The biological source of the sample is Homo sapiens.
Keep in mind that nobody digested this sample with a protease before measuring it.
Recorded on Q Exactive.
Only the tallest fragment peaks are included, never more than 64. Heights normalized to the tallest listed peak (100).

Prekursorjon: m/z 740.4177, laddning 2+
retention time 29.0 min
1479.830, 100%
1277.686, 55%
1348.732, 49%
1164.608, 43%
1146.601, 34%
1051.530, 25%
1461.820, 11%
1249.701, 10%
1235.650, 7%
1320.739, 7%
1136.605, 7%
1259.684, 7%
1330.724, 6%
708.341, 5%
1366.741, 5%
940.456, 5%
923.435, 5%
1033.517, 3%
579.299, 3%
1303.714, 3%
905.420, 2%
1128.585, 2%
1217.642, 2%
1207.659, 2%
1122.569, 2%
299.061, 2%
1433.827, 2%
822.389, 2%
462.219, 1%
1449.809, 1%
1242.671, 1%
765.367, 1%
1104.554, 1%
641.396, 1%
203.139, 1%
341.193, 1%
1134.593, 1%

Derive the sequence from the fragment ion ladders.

Converting the precursor at m/z 740.4177 (2+) to neutral mass gives 1478.821 Da.

b series, read from the N-terminus, beginning at a proton (1.007):
b ion 341.193: +340.186 = a gap of unknown composition
b ion 579.299: +238.106 = maybe H + T; order not shown
b ion 708.341: +129.042 = E
b ion 765.367: +57.026 = G
b ion 822.389: +57.022 = G
b ion 923.435: +101.046 = T
b ion 1051.530: +128.095 = K
b ion 1164.608: +113.078 = L/I
b ion 1277.686: +113.078 = L/I
b ion 1348.732: +71.046 = A
The last b ion falls 113.09 short of MH+ minus water, which corresponds to L/I

What the steps support is <340.186><238.106>EGGTKLLAL; they leave the rest open. Leu and Ile weigh the same, so both are written L.

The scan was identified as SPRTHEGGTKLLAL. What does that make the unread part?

Gap 340.186 -> SPR (340.186)
Gap 238.106 -> TH (238.107)
The whole peptide comes to 1478.821 Da, against 1478.821 measured.

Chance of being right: 0.99
Fragment matches:
  203.139 y2
  341.193 b3
  462.219 b9++
  579.299 b5
  708.341 b6
  765.367 b7
  822.389 b8
  905.420 b9-H2O
  923.435 b9
  1033.517 b10-H2O
  1051.530 b10
  1146.601 b11-H2O
  1164.608 b11
  1249.701 a12
  1259.684 b12-H2O
  1277.686 b12
  1320.739 a13
  1330.724 b13-H2O
  1348.732 b13
  1479.830 parent